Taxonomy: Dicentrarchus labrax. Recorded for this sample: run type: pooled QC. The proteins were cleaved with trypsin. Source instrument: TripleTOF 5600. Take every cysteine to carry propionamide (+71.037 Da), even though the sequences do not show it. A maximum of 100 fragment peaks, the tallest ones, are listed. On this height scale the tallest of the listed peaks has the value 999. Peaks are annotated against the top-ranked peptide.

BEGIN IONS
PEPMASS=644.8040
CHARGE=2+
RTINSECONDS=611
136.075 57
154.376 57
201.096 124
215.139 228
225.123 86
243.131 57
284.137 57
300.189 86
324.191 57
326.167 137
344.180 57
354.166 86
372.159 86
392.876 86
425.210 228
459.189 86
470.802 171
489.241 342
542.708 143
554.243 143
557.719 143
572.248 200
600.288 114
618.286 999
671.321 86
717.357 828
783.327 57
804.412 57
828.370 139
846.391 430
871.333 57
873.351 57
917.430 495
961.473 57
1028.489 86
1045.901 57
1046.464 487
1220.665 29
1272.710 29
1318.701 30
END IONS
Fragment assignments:
215.14 a2
225.12 b2-H2O
243.13 b2
344.18 a3
354.17 b3-H2O
425.21 b4-H2O
489.24 y4
554.24 b5-H2O
572.25 b5
618.29 y5
671.32 b6
717.36 y6
828.37 y7-H2O
846.39 y7
917.43 y8
1046.46 y9
Plausible peptides: {"ELEAEVEGEQR": "firm, 99%"}
Chemical formula: C52H85N15O23
Theoretical neutral mass: 1287.5943 Da
Mass error: -0.6 ppm
Bond coverage: 6 of 10
Order not shown by the fragments: E1-L2, G8-R11